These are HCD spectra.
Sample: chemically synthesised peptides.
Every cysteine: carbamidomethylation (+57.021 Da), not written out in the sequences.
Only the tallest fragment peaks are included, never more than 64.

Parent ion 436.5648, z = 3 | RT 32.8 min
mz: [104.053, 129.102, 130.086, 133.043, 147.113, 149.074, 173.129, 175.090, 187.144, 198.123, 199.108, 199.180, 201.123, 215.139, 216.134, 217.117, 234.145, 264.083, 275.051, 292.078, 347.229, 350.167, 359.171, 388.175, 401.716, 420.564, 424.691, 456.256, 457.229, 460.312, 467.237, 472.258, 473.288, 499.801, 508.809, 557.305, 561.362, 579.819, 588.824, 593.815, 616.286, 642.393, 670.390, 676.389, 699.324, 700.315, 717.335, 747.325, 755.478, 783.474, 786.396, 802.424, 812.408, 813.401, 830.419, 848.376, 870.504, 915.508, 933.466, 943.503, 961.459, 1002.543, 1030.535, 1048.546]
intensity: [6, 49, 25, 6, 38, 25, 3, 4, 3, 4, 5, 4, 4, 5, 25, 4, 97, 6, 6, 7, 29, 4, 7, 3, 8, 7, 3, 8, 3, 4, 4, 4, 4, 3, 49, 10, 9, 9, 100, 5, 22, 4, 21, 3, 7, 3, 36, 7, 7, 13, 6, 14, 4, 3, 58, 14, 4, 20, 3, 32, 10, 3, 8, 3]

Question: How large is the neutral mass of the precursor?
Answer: 1306.673 Da; that is (m/z − 1.00728) times 3.

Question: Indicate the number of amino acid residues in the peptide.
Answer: 11 residues long.

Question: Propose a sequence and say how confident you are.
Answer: MCARLDTIISK
Match confidence: very strong
Not ruled out: none in contention

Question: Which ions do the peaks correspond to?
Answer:
* 104.053 = imm(M)
* 129.102 = y1-H2O
* 130.086 = y1-NH3
* 133.043 = imm(C(cam))
* 147.113 = y1
* 173.129 = int IS-CO
* 187.144 = int TI-CO
* 201.123 = int IS
* 215.139 = int TI
* 216.134 = y2-H2O
* 217.117 = y2-NH3
* 234.145 = y2
* 264.083 = a2
* 292.078 = b2
* 347.229 = y3
* 388.175 = int CAR
* 424.691 = b7++
* 456.256 = int ARLD
* 460.312 = y4
* 473.288 = y8++
* 499.801 = y9-H2O++
* 508.809 = y9++
* 561.362 = y5
* 579.819 = y10-H2O++
* 588.824 = y10++
* 676.389 = y6
* 747.325 = b6
* 848.376 = b7
* 933.466 = a8
* 961.459 = b8

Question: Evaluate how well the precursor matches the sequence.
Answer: Calculated m/z 436.5652 implies an error of -0.9 ppm.

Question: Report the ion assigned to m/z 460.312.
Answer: m/z 460.312: y4, the last 4 residues (IISK), charge 1+.